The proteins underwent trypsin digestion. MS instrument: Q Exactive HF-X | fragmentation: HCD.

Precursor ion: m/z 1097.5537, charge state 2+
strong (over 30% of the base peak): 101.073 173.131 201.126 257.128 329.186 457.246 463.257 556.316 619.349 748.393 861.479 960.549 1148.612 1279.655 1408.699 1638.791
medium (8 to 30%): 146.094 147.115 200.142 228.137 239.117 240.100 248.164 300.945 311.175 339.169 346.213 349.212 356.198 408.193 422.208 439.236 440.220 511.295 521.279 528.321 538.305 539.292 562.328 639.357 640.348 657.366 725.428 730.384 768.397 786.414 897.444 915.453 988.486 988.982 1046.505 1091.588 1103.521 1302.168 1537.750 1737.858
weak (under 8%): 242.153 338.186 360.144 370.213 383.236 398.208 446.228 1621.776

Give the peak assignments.
y1 +K = 147.115, y2 +T = 248.164, y3 +T = 349.212, y4 +N = 463.257, y5 +V = 562.328, y6 +G = 619.349, y7 +E = 748.393, y8 +I = 861.479, y9 +V = 960.549, y10 +M = 1091.588, y11 +G = 1148.612, y12 +M = 1279.655, y13 +E = 1408.699, y14 +E = 1537.750, y15 +T = 1638.791, y16 +V = 1737.858, b2 +SL = 201.126, b3 +Q = 329.186, b4 +Q = 457.246, b5 +V = 556.316, b6 +T = 657.366, b7 +E = 786.414, b8 +E = 915.453, b9 +M = 1046.505, b10 +G = 1103.521, y4-NH3 = 446.228, y7-H2O = 730.384, y15-NH3 = 1621.776, y18-H2O 2+ = 988.486, y18-NH3 2+ = 988.982, b3-H2O = 311.175, b4-H2O = 439.236, b4-NH3 = 440.220, b5-H2O = 538.305, b5-NH3 = 539.292, b6-H2O = 639.357, b7-H2O = 768.397, b8-H2O = 897.444, a2 = 173.131, a5 = 528.321, internal QV-CO = 200.142, internal QV = 228.137, internal LQ = 242.153, internal QQ = 257.128, internal QQV = 356.198, internal TEE = 360.144, internal LQQ = 370.213, immonium Q = 101.073

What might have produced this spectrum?
SLQQVTEEMGMVIEGVNTTK
Assignment confidence: 0.99
Other contenders: none found

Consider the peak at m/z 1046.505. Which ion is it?
m/z 1046.505 is labelled b9, which refers to the first 9 residues (SLQQVTEEM), charge 1+.

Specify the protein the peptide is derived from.
Glycerol-3-phosphate dehydrogenase [NAD(P)+] (gpsA, A0AB35FYB6, Leuconostoc gelidum), residues 272 to 291 (not unique: other genes encoding it, 1).